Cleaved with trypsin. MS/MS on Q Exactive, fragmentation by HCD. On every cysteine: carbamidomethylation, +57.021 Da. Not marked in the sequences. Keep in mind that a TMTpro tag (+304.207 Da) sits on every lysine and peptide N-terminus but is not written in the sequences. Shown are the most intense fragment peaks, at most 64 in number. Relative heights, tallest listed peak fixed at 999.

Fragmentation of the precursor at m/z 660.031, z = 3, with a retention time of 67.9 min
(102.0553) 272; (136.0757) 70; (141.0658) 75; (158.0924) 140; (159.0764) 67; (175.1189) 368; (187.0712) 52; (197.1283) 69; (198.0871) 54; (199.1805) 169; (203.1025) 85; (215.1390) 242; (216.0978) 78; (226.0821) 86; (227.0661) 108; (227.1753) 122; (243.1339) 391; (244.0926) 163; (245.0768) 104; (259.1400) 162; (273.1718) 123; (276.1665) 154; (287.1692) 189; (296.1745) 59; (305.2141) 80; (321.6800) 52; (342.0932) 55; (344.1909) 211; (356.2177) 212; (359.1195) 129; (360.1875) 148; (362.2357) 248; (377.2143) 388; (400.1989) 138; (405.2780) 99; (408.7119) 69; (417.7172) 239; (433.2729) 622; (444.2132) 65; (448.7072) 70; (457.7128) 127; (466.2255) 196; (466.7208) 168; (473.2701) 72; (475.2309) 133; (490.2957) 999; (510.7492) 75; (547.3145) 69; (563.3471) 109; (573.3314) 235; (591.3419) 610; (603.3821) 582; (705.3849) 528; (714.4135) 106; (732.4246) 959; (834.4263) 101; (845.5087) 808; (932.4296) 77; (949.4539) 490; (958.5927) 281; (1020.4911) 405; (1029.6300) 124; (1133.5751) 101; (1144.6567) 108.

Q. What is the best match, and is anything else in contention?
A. GAGTNEDALIEILTTR, probability 99%

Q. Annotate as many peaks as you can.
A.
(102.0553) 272 [imm. E]; (136.0757) 70 [none]; (141.0658) 75 [internal-GT-H2O]; (158.0924) 140 [y(1)-NH3]; (159.0764) 67 [internal-GT]; (175.1189) 368 [y(1)]; (187.0712) 52 [internal-DA]; (197.1283) 69 [internal-LT-H2O]; (198.0871) 54 [internal-TN-H2O]; (199.1805) 169 [internal-LI-CO]; (203.1025) 85 [internal-TT]; (215.1390) 242 [internal-LT]; (216.0978) 78 [internal-TN]; (226.0821) 86 [internal-NE-H2O]; (227.0661) 108 [internal-ED-H2O]; (227.1753) 122 [internal-LI]; (243.1339) 391 [internal-IE]; (244.0926) 163 [internal-NE]; (245.0768) 104 [internal-ED]; (259.1400) 162 [y(2)-NH3]; (273.1718) 123 [none]; (276.1665) 154 [y(2)]; (287.1692) 189 [none]; (296.1745) 59 [none]; (305.2141) 80 [intact tag]; (321.6800) 52 [none]; (342.0932) 55 [none]; (344.1909) 211 [none]; (356.2177) 212 [internal-LIE]; (359.1195) 129 [internal-NED]; (360.1875) 148 [y(3)-NH3]; (362.2357) 248 [b(1)]; (377.2143) 388 [y(3)]; (400.1989) 138 [none]; (405.2780) 99 [a(2)]; (408.7119) 69 [none]; (417.7172) 239 [none]; (433.2729) 622 [b(2)]; (444.2132) 65 [none]; (448.7072) 70 [none]; (457.7128) 127 [none]; (466.2255) 196 [none]; (466.7208) 168 [none]; (473.2701) 72 [y(4)-NH3]; (475.2309) 133 [none]; (490.2957) 999 [b(3)]; (510.7492) 75 [none]; (547.3145) 69 [none]; (563.3471) 109 [a(4)]; (573.3314) 235 [b(4)-H2O]; (591.3419) 610 [b(4)]; (603.3821) 582 [y(5)]; (705.3849) 528 [b(5)]; (714.4135) 106 [y(6)-H2O]; (732.4246) 959 [y(6)]; (834.4263) 101 [b(6)]; (845.5087) 808 [y(7)]; (932.4296) 77 [b(7)-NH3]; (949.4539) 490 [b(7)]; (958.5927) 281 [y(8)]; (1020.4911) 405 [b(8)]; (1029.6300) 124 [y(9)]; (1133.5751) 101 [b(9)]; (1144.6567) 108 [y(10)].

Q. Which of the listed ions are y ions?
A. y1, y2, y3, y5, y6, y7, y8, y9 and y10.

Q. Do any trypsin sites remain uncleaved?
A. The peptide contains none.

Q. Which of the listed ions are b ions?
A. b1, b2, b3, b4, b5, b6, b7, b8 and b9.

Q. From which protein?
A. Annexin A3 (ANXA3, P12429), residues 105 to 120.